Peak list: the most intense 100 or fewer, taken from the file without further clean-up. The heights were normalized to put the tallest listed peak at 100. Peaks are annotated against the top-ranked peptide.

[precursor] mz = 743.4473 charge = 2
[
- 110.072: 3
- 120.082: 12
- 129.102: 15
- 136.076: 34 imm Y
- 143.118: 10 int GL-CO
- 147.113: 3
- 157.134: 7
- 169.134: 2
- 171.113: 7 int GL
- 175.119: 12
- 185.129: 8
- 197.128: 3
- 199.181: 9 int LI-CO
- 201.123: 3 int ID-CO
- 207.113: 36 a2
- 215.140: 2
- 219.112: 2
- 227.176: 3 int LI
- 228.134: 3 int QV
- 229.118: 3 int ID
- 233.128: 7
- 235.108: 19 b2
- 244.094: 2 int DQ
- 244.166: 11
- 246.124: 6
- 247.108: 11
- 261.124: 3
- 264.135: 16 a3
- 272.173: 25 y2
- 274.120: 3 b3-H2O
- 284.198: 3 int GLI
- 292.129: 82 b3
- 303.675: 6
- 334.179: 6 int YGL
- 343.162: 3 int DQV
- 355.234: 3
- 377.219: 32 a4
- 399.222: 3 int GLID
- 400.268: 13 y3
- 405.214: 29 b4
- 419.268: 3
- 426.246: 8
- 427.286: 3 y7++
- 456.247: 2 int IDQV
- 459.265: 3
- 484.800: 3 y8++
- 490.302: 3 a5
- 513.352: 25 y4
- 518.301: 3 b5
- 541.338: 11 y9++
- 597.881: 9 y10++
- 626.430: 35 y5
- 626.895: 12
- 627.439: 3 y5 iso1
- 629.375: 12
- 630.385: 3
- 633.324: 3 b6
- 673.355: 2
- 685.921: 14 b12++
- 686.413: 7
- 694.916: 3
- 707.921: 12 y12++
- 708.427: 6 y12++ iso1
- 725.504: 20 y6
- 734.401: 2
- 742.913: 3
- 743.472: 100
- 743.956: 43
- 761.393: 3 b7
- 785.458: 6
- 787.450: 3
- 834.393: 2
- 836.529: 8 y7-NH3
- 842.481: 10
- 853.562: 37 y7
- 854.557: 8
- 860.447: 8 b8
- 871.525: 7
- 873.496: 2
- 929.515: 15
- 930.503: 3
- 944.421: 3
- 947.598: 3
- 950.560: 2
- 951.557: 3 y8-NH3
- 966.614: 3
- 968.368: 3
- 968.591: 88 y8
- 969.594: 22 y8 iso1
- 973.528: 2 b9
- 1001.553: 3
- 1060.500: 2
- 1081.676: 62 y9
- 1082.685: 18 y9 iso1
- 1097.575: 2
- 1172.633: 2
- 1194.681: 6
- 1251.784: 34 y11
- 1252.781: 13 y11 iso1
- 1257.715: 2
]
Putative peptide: AYGLIDQVLLKRP (0.99)
Modified residues: none
Calculated monoisotopic mass: 1484.8715 Da
Matched intensity: 66%
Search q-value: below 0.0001

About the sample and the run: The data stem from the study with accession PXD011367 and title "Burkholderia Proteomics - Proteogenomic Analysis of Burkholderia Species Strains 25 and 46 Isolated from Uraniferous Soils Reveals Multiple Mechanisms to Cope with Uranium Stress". The sample under study is from Burkholderia sp. H5.7(2011). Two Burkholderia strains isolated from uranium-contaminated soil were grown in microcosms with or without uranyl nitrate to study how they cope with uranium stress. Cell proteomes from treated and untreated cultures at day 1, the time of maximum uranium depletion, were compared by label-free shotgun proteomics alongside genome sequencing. Recorded for this sample: strain: SRS-46; genome: SAMN08567954; material: cells; treatment: uranyl nitrate; dose: 1000 µM uranium; time: 1 day; medium: 4 M medium with 0.04% yeast extract. Cleaved with trypsin. MS/MS acquired on Q Exactive.